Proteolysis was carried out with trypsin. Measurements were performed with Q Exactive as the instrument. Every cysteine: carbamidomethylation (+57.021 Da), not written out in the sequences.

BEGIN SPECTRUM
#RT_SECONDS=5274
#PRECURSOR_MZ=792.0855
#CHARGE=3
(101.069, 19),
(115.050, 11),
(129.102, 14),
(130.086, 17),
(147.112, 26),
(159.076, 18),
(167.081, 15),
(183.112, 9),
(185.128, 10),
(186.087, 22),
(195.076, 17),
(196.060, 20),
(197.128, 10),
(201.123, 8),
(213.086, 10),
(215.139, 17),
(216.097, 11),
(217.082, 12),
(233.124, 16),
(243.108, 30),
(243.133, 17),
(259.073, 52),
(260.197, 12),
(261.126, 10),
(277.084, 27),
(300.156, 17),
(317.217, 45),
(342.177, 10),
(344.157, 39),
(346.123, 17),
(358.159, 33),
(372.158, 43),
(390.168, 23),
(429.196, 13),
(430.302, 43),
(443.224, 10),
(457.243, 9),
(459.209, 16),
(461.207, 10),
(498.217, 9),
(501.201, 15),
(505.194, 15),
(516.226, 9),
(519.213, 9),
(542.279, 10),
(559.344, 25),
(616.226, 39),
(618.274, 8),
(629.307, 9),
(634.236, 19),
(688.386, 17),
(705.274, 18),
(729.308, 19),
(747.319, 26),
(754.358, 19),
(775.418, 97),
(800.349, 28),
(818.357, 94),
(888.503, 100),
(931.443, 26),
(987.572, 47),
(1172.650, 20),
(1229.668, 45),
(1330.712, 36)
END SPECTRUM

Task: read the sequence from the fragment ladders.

The precursor sits at m/z 792.0855 with charge 3+, so the neutral mass is 2373.235 Da.

y series, read from the C-terminus, starting from water plus a proton (19.018):
y1 147.112: +128.094 = K
y2 260.197: +113.085 = L/I
y3 317.217: +57.020 = G
y4 430.302: +113.085 = L/I
y5 559.344: +129.042 = E
y6 688.386: +129.042 = E
y7 775.418: +87.032 = S
y8 888.503: +113.085 = L/I
y9 987.572: +99.069 = V
y11 1172.650: +185.078 = a gap that fits A + N, or G + Q (order open)
y12 1229.668: +57.018 = G
y13 1330.712: +101.044 = T
Subtracting the last y ion from MH+: 1043.53 = residues not identified by this step

The b ions, taken from the N-terminus, build up from a proton (1.007):
b2 277.084: +276.077 = a gap that fits E + M(+15.99) (order open)
b3 390.168: +113.084 = L/I
b4 519.213: +129.045 = E
b5 634.236: +115.023 = D
b6 747.319: +113.083 = L/I
b7 818.357: +71.038 = A
b8 931.443: +113.086 = L/I

The complement of y 1330.712 lies 113.09 from b 931.443: L/I

The steps fix (276.077 Da)LEDLALLTG(185.078 Da)VLSEELGLK, where a mass stands for residues that they leave open. Leu and Ile weigh the same, so both are written L.

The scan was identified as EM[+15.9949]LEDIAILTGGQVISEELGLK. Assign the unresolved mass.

EM[+15.9949] weighs 276.078, for the gap of 276.077.
GQ weighs 185.080, for the gap of 185.078.
Calculated mass 2373.235 Da; observed 2373.235 Da.

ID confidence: very high
Peak labels:
mz,ion
101.069,Q immonium
115.050,int. GG
129.102,y1-18
130.086,y1-17
147.112,y1
159.076,int. TG
183.112,int. IS-18
185.128,int. IA
186.087,int. GQ
197.128,int. LT-18
201.123,int. IS
213.086,b2-64
215.139,int. LT
216.097,int. TGG
217.082,int. SE
243.108,int. GGQ
243.133,int. LE
259.073,b2-18
260.197,y2
261.126,int. M[+15.9949]L
277.084,b2
300.156,int. DIA
317.217,y3
342.177,int. GGQV
344.157,int. TGGQ
346.123,int. SEE
358.159,int. LED
372.158,b3-18
390.168,b3
429.196,int. EDIA
430.302,y4
459.209,int. ISEE
501.201,b4-18
505.194,int. M[+15.9949]LED
519.213,b4
559.344,y5
616.226,b5-18
634.236,b5
688.386,y6
729.308,b6-18
747.319,b6
754.358,b7-64
775.418,y7
800.349,b7-18
818.357,b7
888.503,y8
931.443,b8
987.572,y9
1172.650,y11
1229.668,y12
1330.712,y13